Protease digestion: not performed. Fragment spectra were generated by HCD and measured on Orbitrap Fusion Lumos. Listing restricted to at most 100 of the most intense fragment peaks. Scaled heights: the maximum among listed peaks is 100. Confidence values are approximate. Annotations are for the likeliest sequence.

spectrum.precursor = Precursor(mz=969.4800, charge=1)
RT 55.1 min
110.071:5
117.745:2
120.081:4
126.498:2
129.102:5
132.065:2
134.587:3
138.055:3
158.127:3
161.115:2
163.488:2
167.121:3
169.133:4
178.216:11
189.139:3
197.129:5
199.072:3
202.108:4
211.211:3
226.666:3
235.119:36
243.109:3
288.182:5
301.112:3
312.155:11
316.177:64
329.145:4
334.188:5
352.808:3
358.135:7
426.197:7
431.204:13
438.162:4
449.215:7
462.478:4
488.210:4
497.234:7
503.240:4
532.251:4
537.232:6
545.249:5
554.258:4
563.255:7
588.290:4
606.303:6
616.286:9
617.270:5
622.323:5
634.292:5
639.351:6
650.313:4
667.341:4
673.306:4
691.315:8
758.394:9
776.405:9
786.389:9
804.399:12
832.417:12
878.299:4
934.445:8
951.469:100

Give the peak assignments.
951.469 parent-H2O, 235.119 b2, 431.204 b4-H2O, 804.399 b8, 832.417 y8, 312.155 internal-PVD, 616.286 b6-H2O, 776.405 a8, 786.389 b8-H2O, 691.315 b7, 449.215 b4, 563.255 b5, 358.135 internal-DNAG, 426.197 internal-PVDN, 497.234 internal-PVDNA, 606.303 a6, 545.249 b5-H2O, 197.129 internal-PV, 110.071 Imm-H, 334.188 b3, 634.292 b6, 617.270 b6-NH3, 673.306 b7-H2O, 554.258 internal-PVDNAG, 169.133 internal-PV-CO, 120.081 Imm-F, 329.145 internal-VDN, 243.109 internal-NAG, 301.112 internal-DNA

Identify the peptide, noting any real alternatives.
1. HPVDNAGLF [99%]

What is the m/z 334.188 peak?
Identity of m/z 334.188: b3 - the first 3 residues (HPV), charge 1+.

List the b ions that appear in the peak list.
b2, b3, b4, b5, b6, b7 and b8.

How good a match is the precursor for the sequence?
A theoretical m/z of 969.4789 puts the error at +1.2 ppm.